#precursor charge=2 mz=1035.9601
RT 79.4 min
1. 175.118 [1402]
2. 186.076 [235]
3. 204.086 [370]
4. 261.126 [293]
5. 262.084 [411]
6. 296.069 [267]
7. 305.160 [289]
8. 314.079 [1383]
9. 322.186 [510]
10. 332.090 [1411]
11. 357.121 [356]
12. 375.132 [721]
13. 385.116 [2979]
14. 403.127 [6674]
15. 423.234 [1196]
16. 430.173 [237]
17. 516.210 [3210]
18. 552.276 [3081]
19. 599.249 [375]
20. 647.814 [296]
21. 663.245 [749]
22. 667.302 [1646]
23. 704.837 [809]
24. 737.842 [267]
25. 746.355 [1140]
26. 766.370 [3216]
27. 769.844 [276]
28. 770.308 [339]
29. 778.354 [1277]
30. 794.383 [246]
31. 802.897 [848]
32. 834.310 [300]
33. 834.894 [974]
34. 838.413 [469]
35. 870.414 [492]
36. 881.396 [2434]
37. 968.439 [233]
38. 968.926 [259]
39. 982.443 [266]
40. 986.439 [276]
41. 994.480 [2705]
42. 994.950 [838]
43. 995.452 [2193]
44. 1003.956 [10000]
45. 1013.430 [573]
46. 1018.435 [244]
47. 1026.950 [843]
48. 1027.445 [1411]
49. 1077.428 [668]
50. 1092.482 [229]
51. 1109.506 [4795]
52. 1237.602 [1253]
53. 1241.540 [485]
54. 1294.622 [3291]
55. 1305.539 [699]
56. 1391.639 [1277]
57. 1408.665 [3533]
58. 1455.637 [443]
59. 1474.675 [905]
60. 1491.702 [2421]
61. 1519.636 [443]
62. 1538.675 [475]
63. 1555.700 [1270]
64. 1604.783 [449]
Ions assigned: 175.118: y1, 261.126: int(LM(+15.99)), 262.084: int(M(+15.99)N), 305.160: y2-NH3, 314.079: b3-H2O, 322.186: y2, 332.090: b3, 375.132: a4, 385.116: b4-H2O, 403.127: b4, 423.234: y3, 516.210: b5, 552.276: y4, 599.249: b6-CH4SO, 647.814: y11(2+), 663.245: b6, 667.302: y5, 704.837: y12(2+), 746.355: y13-CH4SO(2+), 766.370: y6, 769.844: y13-NH3(2+), 770.308: b8-CH4SO, 778.354: y13(2+), 802.897: y14-CH4SO(2+), 834.310: b8, 834.894: y14(2+), 838.413: y15-CH4SO(2+), 870.414: y15(2+), 881.396: y7, 994.480: y8, 1003.956: precursor-CH4SO(2+), 1013.430: b10-CH4SO, 1026.950: precursor-H2O(2+), 1027.445: precursor-NH3(2+), 1077.428: b10, 1092.482: y9-NH3, 1109.506: y9, 1237.602: y10, 1241.540: b12-CH4SO, 1294.622: y11, 1305.539: b12, 1391.639: y12-NH3, 1408.665: y12, 1455.637: b14-CH4SO, 1491.702: y13-CH4SO, 1519.636: b14, 1538.675: y13-NH3, 1555.700: y13, 1604.783: y14-CH4SO
Call: C(+39.99)STALM(+15.99)NGKDLDVDETFR - 0.70
Observed mass: 2069.906 Da

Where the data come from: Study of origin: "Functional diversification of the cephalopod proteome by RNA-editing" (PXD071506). The study covers Homo sapiens and Doryteuthis pealeii. For digestion, trypsin was used. MS2 spectra: HCD, acquired on Orbitrap Exploris 480.